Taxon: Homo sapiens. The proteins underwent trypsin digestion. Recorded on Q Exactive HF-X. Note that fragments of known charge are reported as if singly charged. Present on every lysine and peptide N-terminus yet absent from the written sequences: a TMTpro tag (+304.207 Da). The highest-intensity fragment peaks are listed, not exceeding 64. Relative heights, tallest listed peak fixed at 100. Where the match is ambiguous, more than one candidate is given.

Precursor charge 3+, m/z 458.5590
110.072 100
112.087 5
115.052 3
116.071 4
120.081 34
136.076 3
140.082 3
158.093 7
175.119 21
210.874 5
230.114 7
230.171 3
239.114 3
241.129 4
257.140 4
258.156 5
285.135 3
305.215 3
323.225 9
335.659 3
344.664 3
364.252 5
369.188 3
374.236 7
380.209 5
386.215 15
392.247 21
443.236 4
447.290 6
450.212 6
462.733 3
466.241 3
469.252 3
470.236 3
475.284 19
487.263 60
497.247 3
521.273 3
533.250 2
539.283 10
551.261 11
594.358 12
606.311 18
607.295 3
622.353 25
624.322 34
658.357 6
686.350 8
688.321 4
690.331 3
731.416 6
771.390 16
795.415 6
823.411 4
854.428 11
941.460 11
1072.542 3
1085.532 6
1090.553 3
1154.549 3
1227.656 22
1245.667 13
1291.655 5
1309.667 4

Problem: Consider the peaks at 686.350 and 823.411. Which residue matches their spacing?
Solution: Taking the difference yields 137.061, in agreement with histidine (H), residue mass 137.059.

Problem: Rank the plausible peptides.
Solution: SM[Oxidation]FHTQM[Oxidation]R
Reliability: 99%

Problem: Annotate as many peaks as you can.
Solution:
175.119 y1
450.212 y3
551.261 y4
688.321 y5
344.664 y5++
230.114 y5+++
392.247 b1
539.283 b2
686.350 b3
823.411 b4
462.733 b5++
158.093 y1-NH3
258.156 y2-CH4SO
386.215 y3-CH4SO
487.263 y4-CH4SO
533.250 y4-H2O
624.322 y5-CH4SO
335.659 y5-H2O++
771.390 y6-CH4SO
475.284 b2-CH4SO
521.273 b2-H2O
622.353 b3-CH4SO
364.252 a1
658.357 a3
795.415 a4
110.072 H immonium
112.087 R-NH3 immonium
120.081 F immonium
305.215 tag ion